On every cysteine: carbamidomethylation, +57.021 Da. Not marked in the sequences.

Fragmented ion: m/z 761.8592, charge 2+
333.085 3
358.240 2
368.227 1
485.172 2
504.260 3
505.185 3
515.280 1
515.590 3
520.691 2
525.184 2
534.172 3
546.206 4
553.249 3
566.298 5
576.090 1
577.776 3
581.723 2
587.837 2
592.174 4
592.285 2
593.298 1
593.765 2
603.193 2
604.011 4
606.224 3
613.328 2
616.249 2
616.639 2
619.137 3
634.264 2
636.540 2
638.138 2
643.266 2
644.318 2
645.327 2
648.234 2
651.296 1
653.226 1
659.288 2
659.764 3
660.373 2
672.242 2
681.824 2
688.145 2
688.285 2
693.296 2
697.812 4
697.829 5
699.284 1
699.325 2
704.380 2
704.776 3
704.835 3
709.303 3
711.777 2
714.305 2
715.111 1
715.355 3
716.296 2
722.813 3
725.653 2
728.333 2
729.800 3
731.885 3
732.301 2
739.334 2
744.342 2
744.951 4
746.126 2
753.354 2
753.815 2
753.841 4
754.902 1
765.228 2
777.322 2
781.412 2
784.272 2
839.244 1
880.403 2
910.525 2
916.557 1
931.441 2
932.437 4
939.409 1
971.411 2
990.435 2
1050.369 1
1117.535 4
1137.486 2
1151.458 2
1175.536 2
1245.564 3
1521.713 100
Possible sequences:
1. KKEEEASEWQMK (prob. 0.90)
Modified residues: none | Formula: C65H103N17O23S | Intensity explained: 8% | Bond coverage: 7 of 11 | Order taken from the database: K2-E3, S7-E8, W9-Q10, M11-K12
Ion assignments: 697.812: y11 2+; 1245.564: b10; 715.355: b6; 592.285: y4; 358.240: a3; 1137.486: y9; 753.354: precursor-NH3 2+; 931.441: b8; 644.318: b5; 990.435: y8-H2O; 368.227: b3-H2O; 515.280: b4

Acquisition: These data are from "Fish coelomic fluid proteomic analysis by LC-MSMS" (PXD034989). The protease here was trypsin. Source instrument: timsTOF Pro.